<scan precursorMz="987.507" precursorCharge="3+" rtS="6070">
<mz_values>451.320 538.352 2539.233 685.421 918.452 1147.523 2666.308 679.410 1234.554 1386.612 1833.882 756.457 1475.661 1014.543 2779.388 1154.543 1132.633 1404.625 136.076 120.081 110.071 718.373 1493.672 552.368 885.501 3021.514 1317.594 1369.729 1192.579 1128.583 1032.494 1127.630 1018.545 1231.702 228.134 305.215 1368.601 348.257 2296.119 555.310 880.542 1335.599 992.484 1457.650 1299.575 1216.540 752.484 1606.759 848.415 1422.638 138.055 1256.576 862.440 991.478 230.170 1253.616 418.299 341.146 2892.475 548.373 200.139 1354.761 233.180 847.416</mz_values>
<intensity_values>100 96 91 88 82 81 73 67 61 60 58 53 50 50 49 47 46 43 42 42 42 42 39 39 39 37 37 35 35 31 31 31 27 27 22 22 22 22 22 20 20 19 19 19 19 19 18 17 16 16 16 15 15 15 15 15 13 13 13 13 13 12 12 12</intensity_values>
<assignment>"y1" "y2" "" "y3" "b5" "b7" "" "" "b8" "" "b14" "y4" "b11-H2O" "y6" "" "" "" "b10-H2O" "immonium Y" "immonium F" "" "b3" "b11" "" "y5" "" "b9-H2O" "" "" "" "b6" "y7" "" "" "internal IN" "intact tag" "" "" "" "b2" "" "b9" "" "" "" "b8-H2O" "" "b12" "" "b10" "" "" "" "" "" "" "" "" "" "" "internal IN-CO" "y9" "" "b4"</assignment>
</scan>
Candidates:
#1 [+304.2071]-SYYEANDSTSAINIIEEAFSK[+304.2071]: 0.99
Modifications: a TMTpro tag on the N-terminus and a TMTpro tag on K21; Theoretical neutral mass: 2959.4948 Da; Intensity explained: 54%; Bond coverage: 18 of 20; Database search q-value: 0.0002; Protein match: General transcription factor IIIC subunit 3 (Gtf3c3, D4A7Q9); Location: 296-316; Measured neutral mass: 2959.499 Da; Stretches of unproven order: S1-Y2, N13-I14

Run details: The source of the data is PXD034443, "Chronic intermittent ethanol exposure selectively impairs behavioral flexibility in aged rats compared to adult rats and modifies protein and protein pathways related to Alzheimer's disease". Organism of origin: Rattus norvegicus. Experimental condition: material: hippocampus; time: aged (70 weeks old at start); tmt mix: ethanol gavage and water gavage rats; fraction: 1. The enzyme used for digestion was trypsin. Instrument | Q Exactive HF.